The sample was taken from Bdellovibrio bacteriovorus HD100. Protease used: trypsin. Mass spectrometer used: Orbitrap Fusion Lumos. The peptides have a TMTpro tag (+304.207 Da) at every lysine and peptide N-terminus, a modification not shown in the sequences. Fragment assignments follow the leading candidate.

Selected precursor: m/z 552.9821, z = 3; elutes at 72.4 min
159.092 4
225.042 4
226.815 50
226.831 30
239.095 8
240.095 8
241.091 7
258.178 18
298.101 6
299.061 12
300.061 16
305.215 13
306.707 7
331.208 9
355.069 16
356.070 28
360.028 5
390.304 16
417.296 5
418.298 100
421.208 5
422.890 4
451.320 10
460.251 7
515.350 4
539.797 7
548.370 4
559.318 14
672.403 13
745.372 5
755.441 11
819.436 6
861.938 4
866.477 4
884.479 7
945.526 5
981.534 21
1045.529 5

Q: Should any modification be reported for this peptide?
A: Yes, oxidation on M6.

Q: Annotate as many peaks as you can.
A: 305.215 = whole tag, 331.208 = y3, 390.304 = a1, 418.298 = b1, 421.208 = int(PPPE), 460.251 = y4, 515.350 = b2, 559.318 = y5, 672.403 = y6, 755.441 = y7-CH4SO, 819.436 = y7, 884.479 = y8-CH4SO, 981.534 = y9-CH4SO, 1045.529 = y9

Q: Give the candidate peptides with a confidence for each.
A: {"IPPPEM[+15.9949]LVEGVR": 0.99}

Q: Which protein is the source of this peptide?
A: DoxD-like family protein (doxD, Q6MPS7), residues 53 to 64.

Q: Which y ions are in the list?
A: y3, y4, y5, y6, y7 and y9.

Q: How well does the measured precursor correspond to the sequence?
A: Theoretical m/z 552.9820; mass error +0.2 ppm.

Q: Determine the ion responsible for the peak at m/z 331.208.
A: You are looking at y3 at m/z 331.208, which corresponds to the last 3 residues (GVR), charge 1+.